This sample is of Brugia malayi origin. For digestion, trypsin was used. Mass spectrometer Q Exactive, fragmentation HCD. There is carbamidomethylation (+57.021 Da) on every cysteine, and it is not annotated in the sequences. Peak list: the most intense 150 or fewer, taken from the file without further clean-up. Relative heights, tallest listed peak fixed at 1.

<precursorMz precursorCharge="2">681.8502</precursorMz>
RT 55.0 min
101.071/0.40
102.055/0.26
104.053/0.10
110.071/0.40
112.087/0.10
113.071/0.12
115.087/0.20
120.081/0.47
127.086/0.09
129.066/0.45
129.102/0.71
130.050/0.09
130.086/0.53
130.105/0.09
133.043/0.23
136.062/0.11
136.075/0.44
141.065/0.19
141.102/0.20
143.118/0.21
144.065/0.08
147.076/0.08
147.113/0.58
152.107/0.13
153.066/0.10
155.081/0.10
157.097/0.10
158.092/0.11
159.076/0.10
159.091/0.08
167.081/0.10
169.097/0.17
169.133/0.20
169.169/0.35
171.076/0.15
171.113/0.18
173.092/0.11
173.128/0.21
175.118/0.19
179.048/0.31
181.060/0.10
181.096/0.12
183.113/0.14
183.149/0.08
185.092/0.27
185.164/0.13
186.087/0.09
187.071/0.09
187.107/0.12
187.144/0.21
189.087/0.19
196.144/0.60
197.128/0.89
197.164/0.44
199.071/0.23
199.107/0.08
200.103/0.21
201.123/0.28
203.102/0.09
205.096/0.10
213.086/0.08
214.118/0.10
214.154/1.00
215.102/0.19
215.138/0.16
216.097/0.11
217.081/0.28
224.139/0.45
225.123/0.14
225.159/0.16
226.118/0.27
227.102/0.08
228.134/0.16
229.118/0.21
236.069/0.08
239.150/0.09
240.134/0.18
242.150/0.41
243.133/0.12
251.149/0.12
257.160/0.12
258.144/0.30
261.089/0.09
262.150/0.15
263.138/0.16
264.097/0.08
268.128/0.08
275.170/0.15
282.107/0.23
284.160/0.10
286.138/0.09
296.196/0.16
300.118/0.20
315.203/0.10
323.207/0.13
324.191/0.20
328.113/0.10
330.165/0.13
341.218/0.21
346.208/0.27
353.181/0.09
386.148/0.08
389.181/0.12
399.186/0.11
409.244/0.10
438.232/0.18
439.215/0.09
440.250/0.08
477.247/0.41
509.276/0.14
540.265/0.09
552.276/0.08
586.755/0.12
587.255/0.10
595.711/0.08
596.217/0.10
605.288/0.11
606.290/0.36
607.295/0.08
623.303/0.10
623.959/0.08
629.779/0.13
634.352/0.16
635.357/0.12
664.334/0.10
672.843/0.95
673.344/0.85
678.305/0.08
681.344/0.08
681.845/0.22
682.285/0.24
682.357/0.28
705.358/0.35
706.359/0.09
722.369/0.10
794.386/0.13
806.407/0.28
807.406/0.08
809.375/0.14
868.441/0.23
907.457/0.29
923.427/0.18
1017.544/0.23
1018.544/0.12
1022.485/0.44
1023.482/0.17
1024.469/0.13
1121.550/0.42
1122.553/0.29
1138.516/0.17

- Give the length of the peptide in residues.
  12 amino acid residues.

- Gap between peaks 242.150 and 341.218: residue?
  The match is valine (V): gap 99.068, residue mass 99.068.

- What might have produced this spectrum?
  1) QLVDTTVEMAQK	very strong, 99%

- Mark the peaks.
  147.11 -> y(1)+, 275.17 -> y(2)+, 346.21 -> y(3)+, 477.25 -> y(4)+, 606.29 -> y(5)+, 705.36 -> y(6)+, 353.18 -> y(6)++, 806.41 -> y(7)+, 907.46 -> y(8)+, 1022.49 -> y(9)+, 1121.55 -> y(10)+, 242.15 -> b(2)+, 341.22 -> b(3)+, 129.10 -> y(1)-H2O+, 130.09 -> y(1)-NH3+, 257.16 -> y(2)-H2O+, 258.14 -> y(2)-NH3+, 552.28 -> y(10)-H2O++, 224.14 -> b(2)-H2O+, 225.12 -> b(2)-NH3+, 323.21 -> b(3)-H2O+, 324.19 -> b(3)-NH3+, 438.23 -> b(4)-H2O+, 439.22 -> b(4)-NH3+, 540.27 -> b(5)-NH3+, 868.44 -> b(8)-H2O+, 101.07 -> a(1)+, 214.15 -> a(2)+, 672.84 -> parent-H2O++, 681.85 -> parent++, 330.17 -> internal TVE, 102.06 -> immonium E, 104.05 -> immonium M, 130.11 -> y(1)-H2O+ iso1, 607.30 -> y(5)+ iso1, 673.34 -> parent-H2O++ iso1, 706.36 -> y(6)+ iso1, 807.41 -> y(7)+ iso1, 1023.48 -> y(9)+ iso1, 1122.55 -> y(10)+ iso1

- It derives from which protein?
  Bm5671, isoform c (Bma-sftb-1, A0A0J9YC49), residues 867 to 878; the same sequence is also encoded elsewhere (other genes: 1).